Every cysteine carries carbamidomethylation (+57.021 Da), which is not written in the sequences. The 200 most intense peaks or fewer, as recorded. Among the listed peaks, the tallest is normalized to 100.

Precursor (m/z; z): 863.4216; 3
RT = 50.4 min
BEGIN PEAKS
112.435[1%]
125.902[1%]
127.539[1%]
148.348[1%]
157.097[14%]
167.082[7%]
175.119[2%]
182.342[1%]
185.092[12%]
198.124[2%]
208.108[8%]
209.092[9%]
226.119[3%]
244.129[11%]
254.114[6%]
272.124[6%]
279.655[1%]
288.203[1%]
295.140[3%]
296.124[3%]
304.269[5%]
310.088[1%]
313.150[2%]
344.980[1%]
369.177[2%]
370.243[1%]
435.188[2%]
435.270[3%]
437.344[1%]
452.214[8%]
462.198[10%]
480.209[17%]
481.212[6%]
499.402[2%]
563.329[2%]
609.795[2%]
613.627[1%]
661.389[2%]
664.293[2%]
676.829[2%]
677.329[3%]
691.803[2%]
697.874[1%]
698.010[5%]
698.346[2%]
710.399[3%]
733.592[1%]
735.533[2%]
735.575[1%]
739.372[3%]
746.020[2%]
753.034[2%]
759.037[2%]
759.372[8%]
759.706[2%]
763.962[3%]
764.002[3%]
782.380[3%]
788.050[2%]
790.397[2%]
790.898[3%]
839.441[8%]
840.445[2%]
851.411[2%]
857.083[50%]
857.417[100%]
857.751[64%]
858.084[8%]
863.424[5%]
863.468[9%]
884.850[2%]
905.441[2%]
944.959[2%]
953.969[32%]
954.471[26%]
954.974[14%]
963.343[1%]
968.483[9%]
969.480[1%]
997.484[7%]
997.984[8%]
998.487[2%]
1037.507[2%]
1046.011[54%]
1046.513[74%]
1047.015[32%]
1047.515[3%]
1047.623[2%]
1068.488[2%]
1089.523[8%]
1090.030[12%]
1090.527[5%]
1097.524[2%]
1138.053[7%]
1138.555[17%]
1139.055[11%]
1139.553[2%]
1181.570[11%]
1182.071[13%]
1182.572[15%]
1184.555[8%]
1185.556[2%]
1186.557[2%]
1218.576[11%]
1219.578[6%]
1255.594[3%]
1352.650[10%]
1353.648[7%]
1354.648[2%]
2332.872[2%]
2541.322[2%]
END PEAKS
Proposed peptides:
  QPSPSPSPTERAPASEEEFQFLR at M+1 [90%]
Formula: C113H171N31O39 | Protein: Protein PML (PML, P29590) | Taxon: Homo sapiens | Observed mass: 2587.243 Da (M+1 peak)
Ions assigned:
175.119 y1 +R
288.203 y2 +L
435.270 y3 +F
563.329 y4 +Q
710.399 y5 +F
839.441 y6 +E
968.483 y7 +E
1097.524 y8 +E
1184.555 y9 +S
1255.594 y10 +A
1352.650 y11 +P
676.829 y11++
790.397 y13++ +RA
905.441 y15++ +TE
953.969 y16++ +P
997.484 y17++ +S
1046.011 y18++ +P
1089.523 y19++ +S
1138.053 y20++ +P
759.037 y20+++
1181.570 y21++ +S
788.050 y21+++
226.119 b2 +QP
313.150 b3 +S
944.959 y16-H2O++
208.108 b2-H2O
209.092 b2-NH3
295.140 b3-H2O
296.124 b3-NH3
480.209 b5-NH3
664.293 b7-NH3
1218.576 b12-NH3
609.795 b12-NH3++
1068.488 b20-NH3++
198.124 a2
857.083 parent-H2O+++
857.417 parent-NH3+++
157.097 PS-CO internal
167.082 PS-H2O internal
185.092 PS internal
254.114 SPS-H2O internal
272.124 SPS internal
369.177 PSPS internal
481.212 b5-NH3 iso1
677.329 y11++ iso1
759.372 y20+++ iso1
759.706 y20+++ iso2
790.898 y13++ iso1
840.445 y6 iso1
857.751 parent-NH3+++ iso1
858.084 parent-NH3+++ iso2
954.471 y16++ iso1
954.974 y16++ iso2
969.480 y7 iso1
997.984 y17++ iso1
998.487 y17++ iso2
1046.513 y18++ iso1
1047.015 y18++ iso2
1047.515 y18++ iso3
1090.030 y19++ iso1
1090.527 y19++ iso2
1138.555 y20++ iso1
1139.055 y20++ iso2
1139.553 y20++ iso3
1182.071 y21++ iso1
1182.572 y21++ iso2
1185.556 y9 iso1
1186.557 y9 iso2
1219.578 b12-NH3 iso1
1353.648 y11 iso1
1354.648 y11 iso2

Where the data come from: The sample was taken from Homo sapiens. Sample conditions: strain: U2OS; material: cells; extract: SUMO-modified peptides enriched; method: Q Exactive HF, fractionated; fraction: fraction 3. The proteins were cleaved with trypsin. Fragmentation method: HCD.